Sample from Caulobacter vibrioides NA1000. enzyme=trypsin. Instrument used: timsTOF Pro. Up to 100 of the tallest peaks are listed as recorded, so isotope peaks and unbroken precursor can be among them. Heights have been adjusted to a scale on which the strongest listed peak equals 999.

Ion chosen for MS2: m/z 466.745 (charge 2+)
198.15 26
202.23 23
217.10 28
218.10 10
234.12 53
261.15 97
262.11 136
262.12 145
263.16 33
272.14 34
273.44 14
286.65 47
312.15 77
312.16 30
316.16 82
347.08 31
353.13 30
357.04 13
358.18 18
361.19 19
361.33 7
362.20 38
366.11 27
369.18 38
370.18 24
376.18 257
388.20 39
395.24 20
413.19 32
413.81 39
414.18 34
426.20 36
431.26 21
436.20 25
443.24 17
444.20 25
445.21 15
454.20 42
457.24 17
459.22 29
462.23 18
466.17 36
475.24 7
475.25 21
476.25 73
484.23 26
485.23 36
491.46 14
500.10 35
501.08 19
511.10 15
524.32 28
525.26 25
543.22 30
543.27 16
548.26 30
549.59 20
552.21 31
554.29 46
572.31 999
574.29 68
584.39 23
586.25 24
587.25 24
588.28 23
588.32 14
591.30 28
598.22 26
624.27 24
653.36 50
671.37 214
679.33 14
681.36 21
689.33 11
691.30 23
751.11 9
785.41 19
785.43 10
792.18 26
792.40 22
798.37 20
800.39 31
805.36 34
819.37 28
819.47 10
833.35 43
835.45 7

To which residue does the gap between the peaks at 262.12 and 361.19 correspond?
For a gap of 99.07, the match is valine (V), with residue mass 99.07.

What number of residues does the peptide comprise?
9 residues in total.

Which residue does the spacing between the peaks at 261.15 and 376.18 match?
gap=115.03; residue=aspartate (D); residue mass=115.03

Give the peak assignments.
y3 +GGK at 261.15, y4 +D at 376.18, y5 +V at 475.25, y6 +P at 572.31, y6(2+) at 286.65, y7 +V at 671.37, y8 +N at 785.41, b2 +FN at 262.12, b3 +V at 361.19, y4-H2O at 358.18, y5-H2O at 457.24, y6-H2O at 554.29, y7-H2O at 653.36, a2 at 234.12, int. PVD at 312.15, int. PVDG at 369.18, int. PVDGG at 426.20

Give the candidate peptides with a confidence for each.
1. FNVPVDGGK: 99%

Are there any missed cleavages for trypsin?
The peptide contains none.

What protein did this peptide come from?
Phosphoglycerate kinase (pgk, B8H4J9), residues 22 to 30.

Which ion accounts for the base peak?
Peak m/z 572.31 -> y6: the last 6 residues (PVDGGK), charge 1+.

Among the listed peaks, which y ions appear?
y3, y4, y5, y6, y7 and y8.